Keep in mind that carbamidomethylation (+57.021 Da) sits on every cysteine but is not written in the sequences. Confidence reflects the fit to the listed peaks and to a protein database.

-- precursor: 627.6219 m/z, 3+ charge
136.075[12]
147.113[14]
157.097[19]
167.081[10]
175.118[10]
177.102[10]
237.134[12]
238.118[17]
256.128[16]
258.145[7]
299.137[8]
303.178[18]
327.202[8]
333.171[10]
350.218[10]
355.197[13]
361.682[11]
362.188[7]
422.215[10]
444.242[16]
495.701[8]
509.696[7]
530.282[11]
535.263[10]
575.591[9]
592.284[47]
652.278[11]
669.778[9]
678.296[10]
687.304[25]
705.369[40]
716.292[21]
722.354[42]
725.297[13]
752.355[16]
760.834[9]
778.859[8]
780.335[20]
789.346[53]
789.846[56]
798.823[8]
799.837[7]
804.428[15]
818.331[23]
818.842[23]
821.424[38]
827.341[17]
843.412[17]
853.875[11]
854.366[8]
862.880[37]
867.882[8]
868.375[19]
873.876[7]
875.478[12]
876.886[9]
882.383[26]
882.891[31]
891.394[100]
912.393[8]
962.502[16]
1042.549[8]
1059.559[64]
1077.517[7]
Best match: VGFGFAAGGSEFGSKPAEK + a calcium ion in place of two protons (+37.947 Da) (site open)
Estimated confidence: low
Observed mass: 1879.844 Da
Assignments:
mz,ion
891.39,y18(2+)
789.85,y16(2+)+i
789.35,y16(2+)
862.88,y17(2+)
882.89,y18-NH3(2+)
882.38,y18-H2O(2+)
687.30,y14(2+)
780.34,y16-H2O(2+)
157.10,b2
444.24,y4
147.11,y1
853.88,y17-H2O(2+)
678.30,y14-H2O(2+)
760.83,y15(2+)
575.59,y17(3+)
854.37,y17-NH3(2+)
867.88,b18(2+)
258.15,y2-H2O

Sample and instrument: Origin (species): Bacillus atrophaeus ATCC 9372. Sample details: strain: ATCC 9372; material: spores; extract: SDS-PAGE single band, trypsin digest. The peptides come from proteins digested with trypsin. The mass spectrometer used for acquisition was Q Exactive HF.